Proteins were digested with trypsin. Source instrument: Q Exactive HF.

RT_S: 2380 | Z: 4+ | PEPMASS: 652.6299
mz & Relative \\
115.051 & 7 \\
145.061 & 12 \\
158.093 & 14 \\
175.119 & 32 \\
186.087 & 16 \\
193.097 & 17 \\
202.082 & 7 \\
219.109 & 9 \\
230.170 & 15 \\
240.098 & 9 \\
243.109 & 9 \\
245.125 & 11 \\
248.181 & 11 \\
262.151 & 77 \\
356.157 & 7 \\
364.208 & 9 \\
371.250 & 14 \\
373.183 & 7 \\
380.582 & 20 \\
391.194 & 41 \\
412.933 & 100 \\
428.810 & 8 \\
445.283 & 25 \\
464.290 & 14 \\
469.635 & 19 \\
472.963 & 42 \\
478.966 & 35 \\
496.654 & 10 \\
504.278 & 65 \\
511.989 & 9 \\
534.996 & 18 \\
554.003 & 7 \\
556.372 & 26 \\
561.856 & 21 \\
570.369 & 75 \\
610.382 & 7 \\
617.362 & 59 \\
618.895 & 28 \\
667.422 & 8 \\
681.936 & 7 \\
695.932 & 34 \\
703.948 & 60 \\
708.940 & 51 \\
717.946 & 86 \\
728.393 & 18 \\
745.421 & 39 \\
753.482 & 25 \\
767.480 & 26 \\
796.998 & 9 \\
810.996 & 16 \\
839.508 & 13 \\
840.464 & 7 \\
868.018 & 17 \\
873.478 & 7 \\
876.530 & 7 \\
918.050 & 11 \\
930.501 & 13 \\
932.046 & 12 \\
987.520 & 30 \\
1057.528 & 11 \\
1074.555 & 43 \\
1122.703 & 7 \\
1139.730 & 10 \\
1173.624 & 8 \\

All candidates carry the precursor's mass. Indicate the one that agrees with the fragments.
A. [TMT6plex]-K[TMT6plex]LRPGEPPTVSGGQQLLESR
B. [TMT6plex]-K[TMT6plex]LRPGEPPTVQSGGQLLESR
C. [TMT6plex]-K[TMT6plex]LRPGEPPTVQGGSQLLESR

Candidate A: [TMT6plex]-K[TMT6plex]LRPGEPPTVSGGQQLLESR. b and y ions with a match: 27 for A, 21 for B and 21 for C.

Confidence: 0.99
Matched peaks: 115.051 int GG | 145.061 int SG | 158.093 y1-NH3 | 175.119 y1 | 186.087 int GQ | 202.082 int SGG | 230.170 cleaved tag | 243.109 int GGQ | 245.125 y2-NH3 | 262.151 y2 | 364.208 y6-H2O²⁺ | 373.183 y3-H2O | 380.582 b6³⁺ | 391.194 y3 | 412.933 b7³⁺ | 428.810 b3²⁺ | 445.283 b8³⁺ | 478.966 b9³⁺ | 504.278 y4 | 511.989 b10³⁺ | 561.856 b6-NH3²⁺ | 570.369 b6²⁺ | 610.382 b7-NH3²⁺ | 617.362 y5 | 618.895 b7²⁺ | 667.422 b8²⁺ | 708.940 b9-H2O²⁺ | 717.946 b9²⁺ | 728.393 y6-NH3 | 745.421 y6 | 767.480 b10²⁺ | 810.996 b11²⁺ | 839.508 b12²⁺ | 868.018 b13²⁺ | 873.478 y7 | 930.501 y8 | 932.046 b14²⁺ | 987.520 y9 | 1057.528 y10-NH3 | 1074.555 y10 | 1122.703 b6-NH3 | 1139.730 b6 | 1173.624 y11